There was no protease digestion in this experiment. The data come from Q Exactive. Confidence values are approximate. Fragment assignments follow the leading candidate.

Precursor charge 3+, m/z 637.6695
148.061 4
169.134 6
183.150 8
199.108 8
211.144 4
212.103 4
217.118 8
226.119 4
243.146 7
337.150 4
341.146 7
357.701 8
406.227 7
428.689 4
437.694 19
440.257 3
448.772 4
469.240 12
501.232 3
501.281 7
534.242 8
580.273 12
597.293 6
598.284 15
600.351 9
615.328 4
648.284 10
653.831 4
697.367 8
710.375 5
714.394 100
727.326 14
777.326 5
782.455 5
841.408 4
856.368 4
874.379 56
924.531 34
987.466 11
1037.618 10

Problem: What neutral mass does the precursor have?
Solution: That works out to 1909.987 Da: (m/z − 1.00728) × 3.

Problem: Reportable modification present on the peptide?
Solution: Negative.

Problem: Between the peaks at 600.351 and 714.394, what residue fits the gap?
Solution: gap=114.043; residue=asparagine (N); residue mass=114.043

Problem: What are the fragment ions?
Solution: y1 +E 148.061; y4 +KEE 534.242; y5 +N 648.284; y6 +E 777.326; y7 +P 874.379; y7²⁺ 437.694; y8 +I 987.466; b5 501.281; b6 +V 600.351; b7 +N 714.394; b7²⁺ 357.701; b8²⁺ +P 406.227; b9 +L 924.531; b10 +I 1037.618; y7-H2O 856.368; y7-H2O²⁺ 428.689; b7-NH3 697.367; PL-CO internal 183.150; PL internal 211.144; NP internal 212.103; GPA internal 226.119; NK internal 243.146; PEN internal 341.146; PENK internal 469.240; ENKE internal 501.232; PENKE internal 598.284; PENKEE internal 727.326

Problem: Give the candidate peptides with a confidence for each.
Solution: KGPAFVNPLIPENKEEE (firm, 99%)